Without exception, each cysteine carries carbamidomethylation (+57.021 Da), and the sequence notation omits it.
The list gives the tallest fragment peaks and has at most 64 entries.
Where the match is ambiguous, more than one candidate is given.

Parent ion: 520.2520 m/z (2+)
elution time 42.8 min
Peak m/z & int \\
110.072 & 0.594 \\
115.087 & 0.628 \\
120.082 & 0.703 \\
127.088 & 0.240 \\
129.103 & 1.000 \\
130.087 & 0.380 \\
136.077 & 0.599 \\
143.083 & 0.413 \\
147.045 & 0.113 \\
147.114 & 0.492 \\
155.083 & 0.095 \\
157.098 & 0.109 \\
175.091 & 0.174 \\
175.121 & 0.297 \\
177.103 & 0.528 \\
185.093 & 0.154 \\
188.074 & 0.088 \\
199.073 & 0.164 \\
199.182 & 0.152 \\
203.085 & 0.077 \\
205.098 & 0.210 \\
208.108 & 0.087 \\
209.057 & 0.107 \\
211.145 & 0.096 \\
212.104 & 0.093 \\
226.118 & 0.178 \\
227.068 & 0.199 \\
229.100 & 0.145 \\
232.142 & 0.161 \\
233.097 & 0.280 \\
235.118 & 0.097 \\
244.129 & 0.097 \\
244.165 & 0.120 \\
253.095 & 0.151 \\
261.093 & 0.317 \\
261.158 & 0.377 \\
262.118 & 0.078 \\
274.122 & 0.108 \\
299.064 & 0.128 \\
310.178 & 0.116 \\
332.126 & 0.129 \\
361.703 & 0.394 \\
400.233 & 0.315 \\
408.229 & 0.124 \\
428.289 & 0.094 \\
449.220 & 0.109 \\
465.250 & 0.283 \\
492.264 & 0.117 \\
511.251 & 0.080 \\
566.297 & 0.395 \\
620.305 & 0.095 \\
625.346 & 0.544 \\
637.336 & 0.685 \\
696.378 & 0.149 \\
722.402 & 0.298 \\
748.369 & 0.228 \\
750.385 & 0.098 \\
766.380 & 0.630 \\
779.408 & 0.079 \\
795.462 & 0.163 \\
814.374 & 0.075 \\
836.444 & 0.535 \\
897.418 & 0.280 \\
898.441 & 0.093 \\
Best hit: AAMEATGFNK
Estimated probability: 0.99
Alternative assignments: none in contention
Chemical formula: C44H70N12O15S
Calculated mass: 1038.4804 Da
Precursor error: +8.7 ppm
Share of listed intensity explained: 44%
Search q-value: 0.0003
Observed mass: 1038.489 Da
Order taken from the database: none
Peaks accounted for: 147.11 [y1+]; 261.16 [y2+]; 408.23 [y3+]; 465.25 [y4+]; 566.30 [y5+]; 637.34 [y6+]; 766.38 [y7+]; 897.42 [y8+]; 449.22 [y8++]; 143.08 [b2+]; 274.12 [b3+]; 129.10 [y1-H2O+]; 130.09 [y1-NH3+]; 244.13 [y2-NH3+]; 620.31 [y6-NH3+]; 748.37 [y7-H2O+]; 115.09 [a2+]; 511.25 [p-H2O++]; 120.08 [imm(F)]
Another precursor seems to contribute: GFGGPPQPQR/2 at m/z 520.77, with 175.12 [y1+]; 205.10 [b2+]; 262.12 [b3+]; 400.23 [y3+]; 625.35 [y5+]; 722.40 [y6+]; 836.44 [y8+]

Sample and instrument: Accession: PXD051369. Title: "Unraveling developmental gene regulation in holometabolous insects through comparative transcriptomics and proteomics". The analysed material came from Bombyx mori. Sample details: material: whole animal; time: egg, freshly laid (white); stage: egg. The proteins underwent trypsin digestion. Instrument: Orbitrap Exploris 480; fragmentation: HCD.